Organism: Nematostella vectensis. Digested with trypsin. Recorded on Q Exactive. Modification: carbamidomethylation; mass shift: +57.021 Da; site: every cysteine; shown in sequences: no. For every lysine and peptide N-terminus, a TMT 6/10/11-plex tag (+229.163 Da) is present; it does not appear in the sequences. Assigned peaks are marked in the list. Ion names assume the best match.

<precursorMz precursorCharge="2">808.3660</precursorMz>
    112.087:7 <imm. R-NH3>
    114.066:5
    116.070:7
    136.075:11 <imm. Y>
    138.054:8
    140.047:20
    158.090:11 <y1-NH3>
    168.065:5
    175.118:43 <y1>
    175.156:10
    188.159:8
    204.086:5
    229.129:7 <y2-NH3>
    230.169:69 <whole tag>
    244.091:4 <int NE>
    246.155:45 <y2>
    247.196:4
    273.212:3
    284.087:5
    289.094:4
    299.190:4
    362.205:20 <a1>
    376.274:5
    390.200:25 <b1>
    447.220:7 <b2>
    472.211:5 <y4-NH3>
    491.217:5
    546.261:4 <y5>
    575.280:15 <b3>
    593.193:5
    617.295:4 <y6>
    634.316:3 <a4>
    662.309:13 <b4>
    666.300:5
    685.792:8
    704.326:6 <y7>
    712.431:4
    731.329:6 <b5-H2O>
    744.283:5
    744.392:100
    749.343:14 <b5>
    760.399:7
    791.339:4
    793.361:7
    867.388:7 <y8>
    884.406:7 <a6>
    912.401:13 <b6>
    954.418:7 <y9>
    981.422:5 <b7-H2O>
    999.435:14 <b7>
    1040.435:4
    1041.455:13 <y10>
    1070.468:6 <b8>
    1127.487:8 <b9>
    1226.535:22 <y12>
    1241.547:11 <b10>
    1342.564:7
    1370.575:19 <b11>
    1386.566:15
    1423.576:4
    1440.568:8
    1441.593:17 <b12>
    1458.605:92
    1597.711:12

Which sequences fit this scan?
  CGQSSYSAGNEAR (very strong)

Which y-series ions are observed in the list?
y1, y2, y5, y6, y7, y8, y9, y10 and y12.

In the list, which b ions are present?
b1, b2, b3, b4, b5, b6, b7, b8, b9, b10, b11 and b12.